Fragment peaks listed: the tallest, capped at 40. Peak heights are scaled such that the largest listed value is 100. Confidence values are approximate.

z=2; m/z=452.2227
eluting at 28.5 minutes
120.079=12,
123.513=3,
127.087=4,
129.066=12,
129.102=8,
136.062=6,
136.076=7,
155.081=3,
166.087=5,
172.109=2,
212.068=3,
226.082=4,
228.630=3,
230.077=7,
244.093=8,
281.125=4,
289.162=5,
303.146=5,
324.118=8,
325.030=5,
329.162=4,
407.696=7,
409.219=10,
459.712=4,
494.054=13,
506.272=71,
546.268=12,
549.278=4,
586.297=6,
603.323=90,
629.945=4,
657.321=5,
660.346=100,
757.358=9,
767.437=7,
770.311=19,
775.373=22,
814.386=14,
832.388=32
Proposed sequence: AGDGPPRSF, 0.99
Modifications: none
Formula: C39H58N12O13
Calculated monoisotopic mass: 902.4246 Da
Precursor mass error: +6.9 ppm
Matched intensity: 76%
Cleavages seen: 7 of 8
Protein match: Negative elongation factor E (NELFE, P18615)
Order not shown by the fragments: R7-S8
Annotated peaks:
120.079: Imm-F
127.087: int GP-CO
129.066: b2
155.081: int GP
166.087: y1
226.082: b3-H2O
230.077: int GDG
244.093: b3
407.696: y8-H2O²⁺
409.219: y3
506.272: y4
586.297: y5-NH3
603.323: y5
660.346: y6
757.358: y7-H2O
775.373: y7
814.386: y8-H2O
832.388: y8

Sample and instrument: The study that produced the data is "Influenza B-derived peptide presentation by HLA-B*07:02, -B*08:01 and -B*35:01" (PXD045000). Sampled organism(s): Homo sapiens. Recorded for this sample: strain: C1R.B*35:01; material: B-lymphoblastoid cells; genotype: transfected with HLA-B*35:01; treatment: uninfected; extract: HLA class I peptides immunopurified with W6/32 antibody; fraction: pool 2. The peptides under study were measured in the absence of a protease digestion step. What were the spectra measured on? Q Exactive.